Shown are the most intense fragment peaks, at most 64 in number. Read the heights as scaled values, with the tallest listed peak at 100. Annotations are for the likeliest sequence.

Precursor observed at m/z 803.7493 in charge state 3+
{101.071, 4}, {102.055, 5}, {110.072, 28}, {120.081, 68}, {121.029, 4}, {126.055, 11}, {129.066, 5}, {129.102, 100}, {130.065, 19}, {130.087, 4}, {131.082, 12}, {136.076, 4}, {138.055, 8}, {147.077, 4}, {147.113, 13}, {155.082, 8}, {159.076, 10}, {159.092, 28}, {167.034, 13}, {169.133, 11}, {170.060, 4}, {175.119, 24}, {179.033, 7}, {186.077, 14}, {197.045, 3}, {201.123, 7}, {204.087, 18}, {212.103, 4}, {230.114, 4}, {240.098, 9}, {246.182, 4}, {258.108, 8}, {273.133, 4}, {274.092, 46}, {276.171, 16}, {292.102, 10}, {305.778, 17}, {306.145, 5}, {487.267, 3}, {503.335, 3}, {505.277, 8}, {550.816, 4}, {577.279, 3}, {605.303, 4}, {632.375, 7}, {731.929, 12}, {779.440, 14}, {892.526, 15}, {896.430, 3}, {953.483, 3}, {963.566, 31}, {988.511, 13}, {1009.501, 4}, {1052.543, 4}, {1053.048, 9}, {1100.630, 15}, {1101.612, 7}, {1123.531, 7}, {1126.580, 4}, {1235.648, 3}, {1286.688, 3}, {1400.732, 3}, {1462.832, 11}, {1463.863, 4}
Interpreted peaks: {"175.119": "y1 +R", "503.335": "y4 +SIK", "632.375": "y5 +E", "779.440": "y6 +F", "892.526": "y7 +L", "963.566": "y8 +A", "1100.630": "y9 +H", "550.816": "y9^2", "1286.688": "y10 +W", "1400.732": "y11 +N", "988.511": "y16^2", "1052.543": "y17^2 +K", "159.076": "b2 +SA", "306.145": "b3 +F", "505.277": "b5 +KA", "896.430": "b8 +DEF", "1009.501": "b9 +L", "1123.531": "b10 +N", "487.267": "b5-H2O", "131.082": "a2", "201.123": "int. SI", "276.171": "int. FK", "102.055": "imm(E)", "110.072": "imm(H)", "120.081": "imm(F)", "159.092": "imm(W)", "1053.048": "y17^2 13C"}
Match: SAFKADEFLNWHALFESIKR (prob. 99%)
Mods: none
Theoretical neutral mass: 2408.2277 Da
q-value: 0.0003
Protein match: Keratinocyte differentiation-associated protein (KRTDAP, P60985)
Organism: Homo sapiens
Residues whose order the peaks leave open: S1-A2, D6-F8, S17-K19

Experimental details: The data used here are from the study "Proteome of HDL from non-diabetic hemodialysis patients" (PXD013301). Source organism: Homo sapiens. Sample conditions: material: HDL from plasma; clinical group: hemodialysis, non-diabetic. Peptides were generated by digestion with trypsin. The instrument was Q Exactive.